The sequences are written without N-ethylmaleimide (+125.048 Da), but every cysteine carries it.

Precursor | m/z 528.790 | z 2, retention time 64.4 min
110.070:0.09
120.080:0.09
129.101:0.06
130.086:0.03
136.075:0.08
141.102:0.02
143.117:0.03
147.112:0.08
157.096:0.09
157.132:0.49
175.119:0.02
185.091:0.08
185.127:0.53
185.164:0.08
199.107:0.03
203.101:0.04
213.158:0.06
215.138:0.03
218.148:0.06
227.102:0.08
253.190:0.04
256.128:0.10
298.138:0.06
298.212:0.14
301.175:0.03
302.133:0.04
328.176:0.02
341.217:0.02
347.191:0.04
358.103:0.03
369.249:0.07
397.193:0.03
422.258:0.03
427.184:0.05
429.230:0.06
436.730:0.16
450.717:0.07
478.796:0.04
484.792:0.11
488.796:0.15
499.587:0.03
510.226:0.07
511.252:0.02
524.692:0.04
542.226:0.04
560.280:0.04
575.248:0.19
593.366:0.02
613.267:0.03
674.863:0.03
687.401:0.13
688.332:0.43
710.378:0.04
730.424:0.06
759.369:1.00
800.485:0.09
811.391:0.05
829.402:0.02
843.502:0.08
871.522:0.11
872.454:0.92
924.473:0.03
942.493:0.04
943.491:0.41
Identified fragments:
  129.101 y1-H2O+
  130.086 y1-NH3+
  147.112 y1+
  157.132 a2+
  185.127 b2+
  218.148 y2+
  298.212 b3+
  347.191 y3+
  358.103 int CE
  369.249 b4+
  436.730 y7++
  542.226 int AICE
  575.248 y4+
  688.332 y5+
  759.369 y6+
  872.454 y7+
  943.491 y8+
Likeliest peptide: LAIAICEAK
Confidence in the match: 0.99
Runners-up: n/a
Elemental formula: C47H81N11O14S | Calculated mass: 1055.5685 Da | Share of listed intensity explained: 64% | Bond coverage: 8 of 8 | Measured neutral mass: 1055.565 Da

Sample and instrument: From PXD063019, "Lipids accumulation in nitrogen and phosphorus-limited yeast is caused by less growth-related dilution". Species in the dataset: Yarrowia lipolytica and Rhodotorula toruloides. Digested with trypsin. Fragmented by HCD.